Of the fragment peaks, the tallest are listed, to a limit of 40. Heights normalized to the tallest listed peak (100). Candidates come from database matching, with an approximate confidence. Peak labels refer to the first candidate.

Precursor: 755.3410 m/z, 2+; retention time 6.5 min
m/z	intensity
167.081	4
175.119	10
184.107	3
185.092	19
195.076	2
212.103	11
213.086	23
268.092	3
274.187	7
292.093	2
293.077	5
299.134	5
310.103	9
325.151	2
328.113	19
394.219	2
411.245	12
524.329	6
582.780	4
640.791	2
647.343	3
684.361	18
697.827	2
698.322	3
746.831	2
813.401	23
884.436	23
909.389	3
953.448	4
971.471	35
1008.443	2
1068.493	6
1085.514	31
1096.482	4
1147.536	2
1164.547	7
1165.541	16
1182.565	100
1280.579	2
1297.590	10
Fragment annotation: 175.119 y1 | 184.107 internal-PN-CO | 185.092 a2 | 195.076 b2-H2O | 212.103 internal-PN | 213.086 b2 | 274.187 y2 | 299.134 internal-PNS | 310.103 b3-H2O | 328.113 b3 | 394.219 y3-NH3 | 411.245 y3 | 524.329 y4 | 582.780 y10-H2O(2+) | 640.791 y11-NH3(2+) | 684.361 y5 | 697.827 y12(2+) | 698.322 y12(2+)+i | 746.831 precursor-NH3(2+) | 813.401 y6 | 884.436 y7 | 971.471 y8 | 1068.493 y9-NH3 | 1085.514 y9 | 1164.547 y10-H2O | 1165.541 y10-NH3 | 1182.565 y10 | 1297.590 y11
Matches:
1. DPDPNSAEC(cam)LHVR [confident, 99%]
Modified residues: carbamidomethylation on C9
Chemical formula: C61H96N20O23S
Mass error: -0.2 ppm
Share of listed intensity explained: 92%
Backbone bonds with an ion: 12 of 12

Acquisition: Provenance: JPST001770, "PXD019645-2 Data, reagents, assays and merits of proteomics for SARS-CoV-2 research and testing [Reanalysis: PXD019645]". The study provides deep-scale proteomes of cell lines used in SARS-CoV-2 research (Calu-3, Caco-2, ACE2-transfected A549 and Vero E6) and follows proteome changes in Vero E6 cells on viral infection. It also builds spectral libraries for DIA and PRM assays of SARS-CoV-2 proteins. Protein digestion was performed with trypsin. The mass spectrometer was Orbitrap Fusion Lumos.